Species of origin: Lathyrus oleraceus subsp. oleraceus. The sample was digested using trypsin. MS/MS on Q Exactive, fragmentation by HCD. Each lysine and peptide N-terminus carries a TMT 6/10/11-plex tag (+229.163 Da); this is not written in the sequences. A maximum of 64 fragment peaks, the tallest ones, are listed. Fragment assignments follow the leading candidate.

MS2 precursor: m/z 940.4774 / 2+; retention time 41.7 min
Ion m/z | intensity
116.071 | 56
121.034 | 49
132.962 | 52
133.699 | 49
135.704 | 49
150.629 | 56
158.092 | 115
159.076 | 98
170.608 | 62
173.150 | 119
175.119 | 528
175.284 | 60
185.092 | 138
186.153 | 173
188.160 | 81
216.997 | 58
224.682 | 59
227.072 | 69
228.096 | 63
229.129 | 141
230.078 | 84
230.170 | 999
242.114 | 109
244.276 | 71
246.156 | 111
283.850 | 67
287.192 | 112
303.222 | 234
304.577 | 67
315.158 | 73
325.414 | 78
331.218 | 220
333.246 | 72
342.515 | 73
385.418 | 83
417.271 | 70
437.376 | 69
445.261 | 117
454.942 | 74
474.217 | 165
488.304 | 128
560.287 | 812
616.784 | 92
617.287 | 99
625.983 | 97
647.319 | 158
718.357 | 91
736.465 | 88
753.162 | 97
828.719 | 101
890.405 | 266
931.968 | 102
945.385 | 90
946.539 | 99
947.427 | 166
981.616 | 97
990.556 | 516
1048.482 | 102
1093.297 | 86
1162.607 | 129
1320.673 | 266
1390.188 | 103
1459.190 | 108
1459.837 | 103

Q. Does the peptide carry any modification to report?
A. Nope.

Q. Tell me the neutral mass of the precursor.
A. The expression (m/z − 1.00728) × 2 evaluates to 1878.940 Da.

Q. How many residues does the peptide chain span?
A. It contains 17 residues.

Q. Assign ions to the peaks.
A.
  175.119 y1
  246.156 y2
  990.556 y10
  1162.607 y12
  1320.673 y14
  331.218 b1
  445.261 b2
  560.287 b3
  647.319 b4
  718.357 b5
  890.405 b7
  947.427 b8
  1048.482 b9
  158.092 y1-NH3
  229.129 y2-NH3
  303.222 a1
  931.968 p-NH3 2+
  159.076 int(SA)
  230.078 int(ND)
  230.170 cleaved tag

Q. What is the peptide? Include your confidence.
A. {"TNDSAGDGTTTASILAR": "high"}